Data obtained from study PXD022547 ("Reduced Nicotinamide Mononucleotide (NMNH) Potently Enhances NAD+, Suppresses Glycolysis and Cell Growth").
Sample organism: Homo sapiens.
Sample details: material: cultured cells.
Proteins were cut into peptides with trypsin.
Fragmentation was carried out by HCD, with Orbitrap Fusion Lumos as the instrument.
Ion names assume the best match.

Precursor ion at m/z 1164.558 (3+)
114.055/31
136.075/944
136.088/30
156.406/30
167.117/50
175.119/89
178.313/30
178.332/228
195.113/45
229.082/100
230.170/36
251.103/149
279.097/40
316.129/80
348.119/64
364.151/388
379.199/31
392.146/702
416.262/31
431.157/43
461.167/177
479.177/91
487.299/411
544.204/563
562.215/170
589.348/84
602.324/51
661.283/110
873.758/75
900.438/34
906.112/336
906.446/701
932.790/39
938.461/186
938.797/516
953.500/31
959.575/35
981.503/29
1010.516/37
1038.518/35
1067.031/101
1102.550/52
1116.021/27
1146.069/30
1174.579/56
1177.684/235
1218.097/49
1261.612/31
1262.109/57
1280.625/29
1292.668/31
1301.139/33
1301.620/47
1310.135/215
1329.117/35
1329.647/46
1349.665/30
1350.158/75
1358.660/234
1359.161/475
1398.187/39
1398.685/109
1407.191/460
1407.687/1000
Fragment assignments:
mz,ion
175.119,y1
416.262,y3
487.299,y4
602.324,y5
959.575,y6
1177.684,y8
589.348,y8++
981.503,y19++
1038.518,y21++
1067.031,y22++
1102.550,y23++
1146.069,y24++
1174.579,y25++
1218.097,y26++
1261.612,y27++
1310.135,y28++
1358.660,y29++
1407.191,y30++
114.055,b1
229.082,b2
392.146,b3
479.177,b4
1301.139,y28-H2O++
1301.620,y28-NH3++
1349.665,y29-H2O++
1350.158,y29-NH3++
1398.187,y30-H2O++
1398.685,y30-NH3++
461.167,b4-H2O
562.215,b5-H2O
661.283,b6-H2O
364.151,a3
167.117,internal PP-CO
195.113,internal PP
251.103,internal YS
279.097,internal DY
379.199,internal PPPS
136.075,imm Y
230.170,cleaved tag
1262.109,y27++ 13C
1359.161,y29++ 13C
1407.687,y30++ 13C
Top hit: (ac)-ADYSTVPPPSSGSAGGGGGGGGGGGVNDAFK(tmt)DALQR (confidence 0.99)
Mods: acetylation on the N-terminus and a TMT 6/10/11-plex tag on K31; Chemical formula: C144[13C]4H228N43[15N]O54; Intensity explained: 69%; Backbone bonds with an ion: 21 of 35; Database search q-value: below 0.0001; Protein's organism: Homo sapiens; Precursor neutral mass: 3490.652 Da